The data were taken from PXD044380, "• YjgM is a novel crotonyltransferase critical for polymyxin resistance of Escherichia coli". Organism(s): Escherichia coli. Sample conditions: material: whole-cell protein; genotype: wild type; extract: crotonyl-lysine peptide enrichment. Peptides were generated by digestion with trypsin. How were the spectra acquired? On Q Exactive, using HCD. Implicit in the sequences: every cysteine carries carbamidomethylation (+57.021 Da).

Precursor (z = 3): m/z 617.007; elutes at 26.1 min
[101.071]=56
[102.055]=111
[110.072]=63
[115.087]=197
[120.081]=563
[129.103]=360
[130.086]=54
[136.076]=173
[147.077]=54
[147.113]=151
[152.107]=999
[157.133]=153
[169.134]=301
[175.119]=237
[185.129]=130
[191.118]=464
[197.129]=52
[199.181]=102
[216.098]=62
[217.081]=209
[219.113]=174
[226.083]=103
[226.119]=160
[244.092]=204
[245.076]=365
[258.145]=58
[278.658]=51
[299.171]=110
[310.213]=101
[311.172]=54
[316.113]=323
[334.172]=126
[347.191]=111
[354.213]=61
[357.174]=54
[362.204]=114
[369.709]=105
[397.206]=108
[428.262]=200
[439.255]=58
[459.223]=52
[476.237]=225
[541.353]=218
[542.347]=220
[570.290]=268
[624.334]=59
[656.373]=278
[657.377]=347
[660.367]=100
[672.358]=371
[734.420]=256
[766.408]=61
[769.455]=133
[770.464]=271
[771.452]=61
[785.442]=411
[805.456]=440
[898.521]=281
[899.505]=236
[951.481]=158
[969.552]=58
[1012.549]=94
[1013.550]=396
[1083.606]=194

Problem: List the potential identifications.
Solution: TDKPQPVNALLK[+68.0262]EAEK, 99%

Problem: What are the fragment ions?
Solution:
| m/z | ion |
|---|---|
| 101.071 | Imm-Q |
| 102.055 | Imm-E |
| 129.103 | y1-H2O |
| 130.086 | y1-NH3 |
| 147.113 | y1 |
| 217.081 | b2 |
| 258.145 | y2-H2O |
| 299.171 | int. NAL |
| 311.172 | int. PVN |
| 334.172 | b6++ |
| 347.191 | y3 |
| 354.213 | int. KPQ |
| 397.206 | int. K[+68.0262]EA |
| 439.255 | int. LK[+68.0262]E |
| 476.237 | y4 |
| 570.290 | b5 |
| 672.358 | y5 |
| 766.408 | b7 |
| 785.442 | y6 |
| 898.521 | y7 |
| 951.481 | b9 |
| 969.552 | y8 |
| 1083.606 | y9 |